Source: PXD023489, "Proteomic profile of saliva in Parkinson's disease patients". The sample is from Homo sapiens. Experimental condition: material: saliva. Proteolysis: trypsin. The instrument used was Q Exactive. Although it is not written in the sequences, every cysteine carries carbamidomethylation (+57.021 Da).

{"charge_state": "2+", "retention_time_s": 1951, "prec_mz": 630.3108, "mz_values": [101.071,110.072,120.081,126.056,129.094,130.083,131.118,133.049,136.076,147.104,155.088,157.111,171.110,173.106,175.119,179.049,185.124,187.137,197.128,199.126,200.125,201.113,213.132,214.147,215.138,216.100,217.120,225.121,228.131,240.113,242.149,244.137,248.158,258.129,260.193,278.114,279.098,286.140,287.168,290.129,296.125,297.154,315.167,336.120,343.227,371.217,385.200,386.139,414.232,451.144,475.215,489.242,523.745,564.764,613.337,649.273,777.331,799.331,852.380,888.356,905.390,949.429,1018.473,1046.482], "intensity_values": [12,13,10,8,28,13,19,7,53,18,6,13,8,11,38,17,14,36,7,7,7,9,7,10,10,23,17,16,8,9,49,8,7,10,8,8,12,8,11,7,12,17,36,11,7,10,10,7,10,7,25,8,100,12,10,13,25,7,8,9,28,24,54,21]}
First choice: IQLQQCAQDR (firm, 99%)
Mods: only the fixed ones; Error: -1.4 ppm; Explained intensity: 25%; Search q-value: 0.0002; Source protein: Ly6/PLAUR domain-containing protein 3 (LYPD3, O95274); Protein positions: 103-112; Observed mass: 1258.607 Da
Assignments: Q immonium = 101.071 | y(1) = 175.119 | b(2)-17 = 225.121 | b(2) = 242.149 | y(4) = 489.242 | y(9)-18^2+ = 564.764 | y(5) = 649.273 | y(6) = 777.331 | y(7)-17 = 888.356 | y(7) = 905.390 | y(8) = 1018.473